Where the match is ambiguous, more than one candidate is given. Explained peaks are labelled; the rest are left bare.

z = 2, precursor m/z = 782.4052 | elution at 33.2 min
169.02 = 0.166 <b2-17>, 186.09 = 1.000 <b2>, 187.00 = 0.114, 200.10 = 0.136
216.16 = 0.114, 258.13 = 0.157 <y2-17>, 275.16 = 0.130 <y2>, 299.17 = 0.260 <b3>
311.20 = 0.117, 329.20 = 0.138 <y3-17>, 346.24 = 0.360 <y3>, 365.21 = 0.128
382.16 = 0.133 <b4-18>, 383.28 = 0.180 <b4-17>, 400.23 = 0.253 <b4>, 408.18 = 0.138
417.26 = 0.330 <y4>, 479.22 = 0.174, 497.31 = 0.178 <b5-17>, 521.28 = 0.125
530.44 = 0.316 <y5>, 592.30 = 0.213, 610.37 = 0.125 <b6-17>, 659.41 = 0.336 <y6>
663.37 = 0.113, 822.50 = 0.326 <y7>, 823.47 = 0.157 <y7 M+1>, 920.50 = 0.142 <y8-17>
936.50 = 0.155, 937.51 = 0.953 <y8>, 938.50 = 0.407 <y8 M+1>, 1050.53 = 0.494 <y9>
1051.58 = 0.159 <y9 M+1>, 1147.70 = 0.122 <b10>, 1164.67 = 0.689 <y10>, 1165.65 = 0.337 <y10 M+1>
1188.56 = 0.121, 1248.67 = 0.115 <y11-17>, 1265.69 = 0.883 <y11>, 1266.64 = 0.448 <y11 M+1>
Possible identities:
- ANITNIDYELAAQK (99%)
PTMs: none; Calculated monoisotopic mass: 1562.7940 Da; Cleavages seen: 11 of 13; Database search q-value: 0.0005; Residues whose order the peaks leave open: A1-N2, Q13-K14

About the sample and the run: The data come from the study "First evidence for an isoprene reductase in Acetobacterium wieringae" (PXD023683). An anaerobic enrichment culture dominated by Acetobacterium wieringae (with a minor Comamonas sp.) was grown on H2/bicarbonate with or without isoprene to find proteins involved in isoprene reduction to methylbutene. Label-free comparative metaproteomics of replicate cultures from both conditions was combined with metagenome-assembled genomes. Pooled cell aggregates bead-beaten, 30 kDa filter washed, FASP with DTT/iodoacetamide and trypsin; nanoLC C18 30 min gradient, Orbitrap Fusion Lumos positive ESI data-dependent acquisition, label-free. Experimental condition: organism: enrichment culture (Acetobacterium wieringae and Comamonas sp.); material: cells; medium: H2/bicarbonate minimal medium; treatment: isoprene; time: 10 days. Protease for the digest: trypsin. Instrument = Orbitrap Fusion Lumos; fragmentation = HCD. The fragment scans are low resolution (about ±0.5 m/z).